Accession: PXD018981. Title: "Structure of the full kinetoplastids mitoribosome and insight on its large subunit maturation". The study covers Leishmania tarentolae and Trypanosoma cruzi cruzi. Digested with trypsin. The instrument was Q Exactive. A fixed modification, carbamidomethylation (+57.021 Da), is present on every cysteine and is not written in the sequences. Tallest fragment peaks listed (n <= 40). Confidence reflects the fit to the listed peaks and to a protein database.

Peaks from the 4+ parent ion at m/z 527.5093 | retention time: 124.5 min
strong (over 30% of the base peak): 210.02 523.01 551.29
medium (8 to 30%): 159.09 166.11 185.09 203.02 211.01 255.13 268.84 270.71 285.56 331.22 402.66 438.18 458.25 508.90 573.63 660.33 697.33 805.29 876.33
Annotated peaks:
331.22 → y2+
166.11 → y2++
458.25 → y7++
551.29 → y8++
660.33 → y15+++
805.29 → b6-NH3+
402.66 → b6-H2O++
876.33 → b7-NH3+
438.18 → b7-H2O++
523.01 → precursor-H2O++++
159.09 → imm(W)
First choice: QFDRCDAIWQELVDRR
Match probability: 90%
Elemental formula: C90H139N29O28S; Calculated mass: 2106.0065 Da; Precursor mass error: +0.8 ppm; Explained intensity: 67%; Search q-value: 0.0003; Neutral mass: 2106.008 Da